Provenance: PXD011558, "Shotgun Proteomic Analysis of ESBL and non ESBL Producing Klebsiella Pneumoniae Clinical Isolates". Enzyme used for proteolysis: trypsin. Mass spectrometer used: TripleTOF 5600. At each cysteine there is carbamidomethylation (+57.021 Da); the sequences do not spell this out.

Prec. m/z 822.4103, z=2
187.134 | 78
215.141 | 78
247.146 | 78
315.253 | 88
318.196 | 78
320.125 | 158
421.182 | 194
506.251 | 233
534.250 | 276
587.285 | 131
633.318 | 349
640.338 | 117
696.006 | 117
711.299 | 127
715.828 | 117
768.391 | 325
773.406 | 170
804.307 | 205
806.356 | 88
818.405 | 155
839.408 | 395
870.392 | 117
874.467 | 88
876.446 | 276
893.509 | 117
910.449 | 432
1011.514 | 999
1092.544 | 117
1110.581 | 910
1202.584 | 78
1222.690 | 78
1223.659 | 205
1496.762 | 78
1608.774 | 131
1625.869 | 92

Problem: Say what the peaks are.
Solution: 640.338 y5, 768.391 y7, 839.408 y8, 910.449 y9, 1011.514 y10, 506.251 y10++, 1110.581 y11, 1223.659 y12, 1496.762 y15, 320.125 b3, 421.182 b4, 534.250 b5, 633.318 b6, 876.446 b9, 1092.544 y11-H2O, 215.141 int TL

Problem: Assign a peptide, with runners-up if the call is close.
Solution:
1. FGDTLVTAAGAYQTTK | 0.99

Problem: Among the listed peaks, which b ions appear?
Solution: b3, b4, b5, b6 and b9.

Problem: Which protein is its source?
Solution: Vitamin B12/cobalamin outer membrane transporter (btuB_2, A0A509ADS5), residues 180 to 195; the same sequence is also encoded elsewhere (other genes: 4).